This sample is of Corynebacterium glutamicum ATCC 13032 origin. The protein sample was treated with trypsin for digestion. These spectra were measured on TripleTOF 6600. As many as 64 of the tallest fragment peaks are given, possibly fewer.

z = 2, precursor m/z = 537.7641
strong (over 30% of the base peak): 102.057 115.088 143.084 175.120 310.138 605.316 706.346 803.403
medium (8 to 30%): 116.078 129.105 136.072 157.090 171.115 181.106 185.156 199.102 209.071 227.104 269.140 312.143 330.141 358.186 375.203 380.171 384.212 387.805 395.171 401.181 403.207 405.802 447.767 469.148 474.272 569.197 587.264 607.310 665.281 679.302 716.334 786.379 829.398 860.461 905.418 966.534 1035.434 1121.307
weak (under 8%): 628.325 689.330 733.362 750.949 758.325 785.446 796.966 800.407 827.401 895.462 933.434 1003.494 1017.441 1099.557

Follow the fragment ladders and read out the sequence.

Neutral mass 1073.514 Da (precursor m/z 537.7641, 2+).

y fragments, read from the C-terminus, starting with one water and one proton (19.018):
y1 175.120: +156.102 = R
y3 375.203: +200.083 = a gap that could be A + E
y4 474.272: +99.069 = V
y5 605.316: +131.044 = M
y6 706.346: +101.030 = T
y7 803.403: +97.057 = P
y9 1003.494: +200.091 = a gap that could be A + E
Going from the last y ion to the whole peptide (MH+): 71.03 = A

So far the sequence reads A[gap 200.091]PTMV[gap 200.083]R, with masses in place of the unread parts.

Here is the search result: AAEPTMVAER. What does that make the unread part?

200.091 = AE (calculated 200.080)
200.083 = AE (calculated 200.080)
The whole peptide comes to 1073.518 Da, against 1073.514 measured.

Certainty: 99%
Assigned peaks: y7 = 803.403, a2 = 115.088, y6 = 706.346, y5 = 605.316, y1 = 175.120, b2 = 143.084, imm(E) = 102.057, y3 = 375.203, y4 = 474.272, y7-NH3 = 786.379, TMVA internal = 403.207, y6-NH3 = 689.330, y9 = 1003.494